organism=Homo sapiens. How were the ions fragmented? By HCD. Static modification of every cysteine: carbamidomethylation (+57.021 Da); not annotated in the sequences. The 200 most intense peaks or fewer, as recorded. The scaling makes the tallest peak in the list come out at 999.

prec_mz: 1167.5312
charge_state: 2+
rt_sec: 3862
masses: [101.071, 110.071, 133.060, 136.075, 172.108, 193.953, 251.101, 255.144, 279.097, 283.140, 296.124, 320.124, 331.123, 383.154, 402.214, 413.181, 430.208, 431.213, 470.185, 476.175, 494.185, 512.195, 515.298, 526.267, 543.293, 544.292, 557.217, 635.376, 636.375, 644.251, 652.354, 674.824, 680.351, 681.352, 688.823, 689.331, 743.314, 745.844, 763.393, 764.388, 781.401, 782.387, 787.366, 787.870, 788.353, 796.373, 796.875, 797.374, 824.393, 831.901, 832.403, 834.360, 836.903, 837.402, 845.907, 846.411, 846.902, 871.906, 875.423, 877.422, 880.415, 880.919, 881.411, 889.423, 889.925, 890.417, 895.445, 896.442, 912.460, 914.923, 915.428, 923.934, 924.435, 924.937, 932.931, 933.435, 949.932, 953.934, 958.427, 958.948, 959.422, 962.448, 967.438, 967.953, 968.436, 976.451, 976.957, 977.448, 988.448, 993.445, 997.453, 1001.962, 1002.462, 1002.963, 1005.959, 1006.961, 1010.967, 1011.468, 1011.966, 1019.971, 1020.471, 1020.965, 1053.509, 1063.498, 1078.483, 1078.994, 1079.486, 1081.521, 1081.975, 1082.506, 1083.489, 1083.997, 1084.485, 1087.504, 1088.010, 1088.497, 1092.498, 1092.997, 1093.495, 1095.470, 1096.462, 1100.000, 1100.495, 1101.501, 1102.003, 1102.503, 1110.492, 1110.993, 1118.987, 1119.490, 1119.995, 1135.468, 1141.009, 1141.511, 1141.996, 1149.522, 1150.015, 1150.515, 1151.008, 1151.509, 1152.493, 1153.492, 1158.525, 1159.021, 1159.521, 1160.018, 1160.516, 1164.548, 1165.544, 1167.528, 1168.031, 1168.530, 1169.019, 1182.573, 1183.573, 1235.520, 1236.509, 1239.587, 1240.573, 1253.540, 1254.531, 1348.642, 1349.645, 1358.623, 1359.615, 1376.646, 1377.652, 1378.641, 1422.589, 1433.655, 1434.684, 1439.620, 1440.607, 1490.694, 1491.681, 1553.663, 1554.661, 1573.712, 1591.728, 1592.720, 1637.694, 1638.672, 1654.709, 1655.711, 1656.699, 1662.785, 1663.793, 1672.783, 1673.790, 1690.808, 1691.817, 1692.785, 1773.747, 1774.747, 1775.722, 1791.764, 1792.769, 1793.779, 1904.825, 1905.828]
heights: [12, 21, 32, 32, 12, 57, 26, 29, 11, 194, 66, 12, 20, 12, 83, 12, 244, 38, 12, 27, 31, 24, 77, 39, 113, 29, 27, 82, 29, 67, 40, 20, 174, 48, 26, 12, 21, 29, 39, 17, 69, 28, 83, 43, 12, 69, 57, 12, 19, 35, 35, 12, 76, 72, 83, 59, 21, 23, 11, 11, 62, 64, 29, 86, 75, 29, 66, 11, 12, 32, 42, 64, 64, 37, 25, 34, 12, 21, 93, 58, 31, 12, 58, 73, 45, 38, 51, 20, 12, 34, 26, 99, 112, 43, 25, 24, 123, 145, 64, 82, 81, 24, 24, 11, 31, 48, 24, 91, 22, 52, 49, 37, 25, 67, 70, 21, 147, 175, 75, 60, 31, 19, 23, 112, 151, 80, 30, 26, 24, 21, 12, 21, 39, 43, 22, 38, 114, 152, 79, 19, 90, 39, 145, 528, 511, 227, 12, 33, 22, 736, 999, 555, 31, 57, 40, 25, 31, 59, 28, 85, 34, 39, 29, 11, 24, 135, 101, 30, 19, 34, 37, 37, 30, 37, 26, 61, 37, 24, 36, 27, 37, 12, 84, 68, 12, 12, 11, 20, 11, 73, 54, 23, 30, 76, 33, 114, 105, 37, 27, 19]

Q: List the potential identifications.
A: PGQFIHTNWTGHGGTVSSSSYN
Estimated probability: 0.99
Lower-ranked matches: none

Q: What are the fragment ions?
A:
| m/z | ion |
|---|---|
| 133.060 | y1 |
| 296.124 | y2 |
| 383.154 | y3 |
| 470.185 | y4 |
| 557.217 | y5 |
| 644.251 | y6 |
| 743.314 | y7 |
| 1095.470 | y11 |
| 1152.493 | y12 |
| 1253.540 | y13 |
| 1439.620 | y14 |
| 1553.663 | y15 |
| 1654.709 | y16 |
| 1791.764 | y17 |
| 283.140 | b3 |
| 430.208 | b4 |
| 543.293 | b5 |
| 680.351 | b6 |
| 781.401 | b7 |
| 895.445 | b8 |
| 1081.521 | b9 |
| 1182.573 | b10 |
| 1239.587 | b11 |
| 1376.646 | b12 |
| 688.823 | b12^2 |
| 1433.655 | b13 |
| 1490.694 | b14 |
| 745.844 | b14^2 |
| 1591.728 | b15 |
| 796.373 | b15^2 |
| 1690.808 | b16 |
| 845.907 | b16^2 |
| 889.423 | b17^2 |
| 932.931 | b18^2 |
| 976.451 | b19^2 |
| 1019.971 | b20^2 |
| 1101.501 | b21^2 |
| 279.097 | y2-NH3 |
| 1135.468 | y12-NH3 |
| 1235.520 | y13-H2O |
| 1236.509 | y13-NH3 |
| 1422.589 | y14-NH3 |
| 1637.694 | y16-NH3 |
| 1773.747 | y17-H2O |
| 1774.747 | y17-NH3 |
| 1081.975 | y20-NH3^2 |
| 1110.492 | y21-NH3^2 |
| 413.181 | b4-NH3 |
| 526.267 | b5-NH3 |
| 763.393 | b7-H2O |
| 877.422 | b8-H2O |
| 1063.498 | b9-H2O |
| 1164.548 | b10-H2O |
| 1358.623 | b12-H2O |
| 1359.615 | b12-NH3 |
| 1573.712 | b15-H2O |
| 787.366 | b15-H2O^2 |
| 1672.783 | b16-H2O |
| 836.903 | b16-H2O^2 |
| 880.415 | b17-H2O^2 |
| 923.934 | b18-H2O^2 |
| 967.438 | b19-H2O^2 |
| 967.953 | b19-NH3^2 |
| 1010.967 | b20-H2O^2 |
| 1092.498 | b21-H2O^2 |
| 255.144 | a3 |
| 402.214 | a4 |
| 515.298 | a5 |
| 652.354 | a6 |
| 1158.525 | prec-H2O^2 |
| 1159.021 | prec-NH3^2 |
| 1167.528 | prec^2 |
| 251.101 | internal-SY |
| 101.071 | immonium Q |
| 110.071 | immonium H |
| 136.075 | immonium Y |
| 431.213 | b4 13C |
| 544.292 | b5 13C |
| 681.352 | b6 13C |
| 689.331 | b12^2 13C |
| 787.870 | b15-H2O^2 13C |
| 796.875 | b15^2 13C |
| 797.374 | b15^2 13C2 |
| 837.402 | b16-H2O^2 13C |
| 846.411 | b16^2 13C |
| 880.919 | b17-H2O^2 13C |
| 889.925 | b17^2 13C |
| 896.442 | b8 13C |
| 924.435 | b18-H2O^2 13C |
| 924.937 | b18-H2O^2 13C2 |
| 933.435 | b18^2 13C |
| 976.957 | b19^2 13C |
| 1011.468 | b20-H2O^2 13C |
| 1011.966 | b20-H2O^2 13C2 |
| 1020.471 | b20^2 13C |
| 1020.965 | b20^2 13C2 |
| 1092.997 | b21-H2O^2 13C |
| 1093.495 | b21-H2O^2 13C2 |
| 1102.003 | b21^2 13C |
| 1102.503 | b21^2 13C2 |
| 1110.993 | y21-NH3^2 13C |
| 1153.492 | y12 13C |
| 1159.521 | prec-NH3^2 13C |
| 1160.018 | prec-NH3^2 13C2 |
| 1160.516 | prec-NH3^2 13C3 |
| 1165.544 | b10-H2O 13C |
| 1168.031 | prec^2 13C |
| 1168.530 | prec^2 13C2 |
| 1183.573 | b10 13C |
| 1377.652 | b12 13C |
| 1554.661 | y15 13C |
| 1592.720 | b15 13C |
| 1655.711 | y16 13C |
| 1673.790 | b16-H2O 13C |
| 1691.817 | b16 13C |
| 1792.769 | y17 13C |
| 1793.779 | y17 13C2 |